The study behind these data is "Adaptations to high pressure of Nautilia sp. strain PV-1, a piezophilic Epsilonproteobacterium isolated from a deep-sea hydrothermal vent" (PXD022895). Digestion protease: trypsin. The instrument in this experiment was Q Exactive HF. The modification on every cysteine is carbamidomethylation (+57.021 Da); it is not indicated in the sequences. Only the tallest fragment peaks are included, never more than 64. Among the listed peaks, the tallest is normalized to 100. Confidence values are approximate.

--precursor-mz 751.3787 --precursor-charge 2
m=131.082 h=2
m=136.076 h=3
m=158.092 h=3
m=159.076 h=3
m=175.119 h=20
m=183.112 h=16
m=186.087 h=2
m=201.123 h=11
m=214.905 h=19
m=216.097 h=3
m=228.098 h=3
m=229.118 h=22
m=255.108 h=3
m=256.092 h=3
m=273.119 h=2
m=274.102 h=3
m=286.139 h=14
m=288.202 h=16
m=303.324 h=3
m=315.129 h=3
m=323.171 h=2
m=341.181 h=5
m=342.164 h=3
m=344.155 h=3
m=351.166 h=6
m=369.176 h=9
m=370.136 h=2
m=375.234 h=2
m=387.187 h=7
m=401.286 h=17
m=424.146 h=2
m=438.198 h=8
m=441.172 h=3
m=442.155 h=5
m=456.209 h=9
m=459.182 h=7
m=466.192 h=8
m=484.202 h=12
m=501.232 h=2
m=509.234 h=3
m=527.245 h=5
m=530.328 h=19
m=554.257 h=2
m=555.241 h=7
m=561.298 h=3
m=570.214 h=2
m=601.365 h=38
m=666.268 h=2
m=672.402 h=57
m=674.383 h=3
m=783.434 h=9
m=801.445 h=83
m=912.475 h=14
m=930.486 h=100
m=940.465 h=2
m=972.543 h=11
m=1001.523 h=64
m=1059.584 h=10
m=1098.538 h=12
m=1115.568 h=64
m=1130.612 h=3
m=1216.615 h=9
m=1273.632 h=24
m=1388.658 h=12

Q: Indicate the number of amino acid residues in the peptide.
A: 14 residues long.

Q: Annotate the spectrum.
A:
| m/z | ion |
|---|---|
| 930.49 | y8 |
| 801.45 | y7 |
| 1115.57 | y10 |
| 1001.52 | y9 |
| 672.40 | y6 |
| 601.37 | y5 |
| 1273.63 | y12 |
| 229.12 | b2 |
| 175.12 | y1 |
| 530.33 | y4 |
| 401.29 | y3 |
| 288.20 | y2 |
| 912.48 | y8-H2O |
| 286.14 | b3 |
| 1388.66 | y13 |
| 484.20 | b5-NH3 |
| 1098.54 | y10-NH3 |
| 201.12 | a2 |
| 369.18 | b4-H2O |
| 1216.62 | y11 |
| 783.43 | y7-H2O |
| 387.19 | b4 |
| 555.24 | b6-NH3 |
| 255.11 | int GTN-H2O |
| 344.16 | int GTNA |
| 256.09 | int DGT-H2O |
| 158.09 | y1-NH3 |
| 274.10 | int DGT |
| 216.10 | int TN |
| 159.08 | int GT |
| 315.13 | int NAE |
| 186.09 | int NA |
| 131.08 | int GT-CO |
| 501.23 | b5 |
| 273.12 | int GTN |
| 554.26 | b6-H2O |

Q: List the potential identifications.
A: LDGTNAEEAAEILR 0.99

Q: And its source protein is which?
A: Succinate--CoA ligase [ADP-forming] subunit beta (sucC, B9L5I6, Nautilia profundicola), residues 349 to 362.